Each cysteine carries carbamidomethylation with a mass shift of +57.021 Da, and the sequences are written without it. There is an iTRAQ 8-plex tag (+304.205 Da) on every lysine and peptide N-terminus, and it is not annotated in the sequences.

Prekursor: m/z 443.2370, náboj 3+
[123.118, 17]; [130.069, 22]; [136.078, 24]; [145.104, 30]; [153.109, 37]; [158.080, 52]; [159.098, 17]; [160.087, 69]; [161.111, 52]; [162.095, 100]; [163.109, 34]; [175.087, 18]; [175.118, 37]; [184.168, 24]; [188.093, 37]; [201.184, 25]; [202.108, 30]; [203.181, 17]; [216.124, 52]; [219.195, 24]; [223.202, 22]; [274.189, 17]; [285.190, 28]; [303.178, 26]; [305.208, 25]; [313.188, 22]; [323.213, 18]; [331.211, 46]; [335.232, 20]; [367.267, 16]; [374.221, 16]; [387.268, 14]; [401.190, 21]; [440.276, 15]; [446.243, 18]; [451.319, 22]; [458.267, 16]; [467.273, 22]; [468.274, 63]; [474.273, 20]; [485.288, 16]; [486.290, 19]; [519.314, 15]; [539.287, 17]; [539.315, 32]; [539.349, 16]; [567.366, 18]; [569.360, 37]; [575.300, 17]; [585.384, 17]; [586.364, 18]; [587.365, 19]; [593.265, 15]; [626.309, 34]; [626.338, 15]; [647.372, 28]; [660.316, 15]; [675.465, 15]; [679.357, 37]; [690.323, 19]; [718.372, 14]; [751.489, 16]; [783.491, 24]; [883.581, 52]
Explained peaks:
468.27,b1
331.21,y3
175.12,y1
539.32,b2
136.08,Y immonium
690.32,y6
446.24,y4
274.19,y2
440.28,a1
593.27,y5
Peptide: YAVPM[Oxidation]DGVR
Match probability: 99%
Error: -1.3 ppm; Share of listed intensity explained: 17%; Protein's organism: Felis catus; Neutral mass: 1326.689 Da; Stretches of unproven order: none

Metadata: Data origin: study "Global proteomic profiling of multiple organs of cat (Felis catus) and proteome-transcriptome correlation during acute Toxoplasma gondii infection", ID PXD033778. The sample derives from Felis catus. Conditions of this sample: time: 7 days post-infection. Digestion of the proteins employed trypsin. The spectra were recorded on TripleTOF 5600.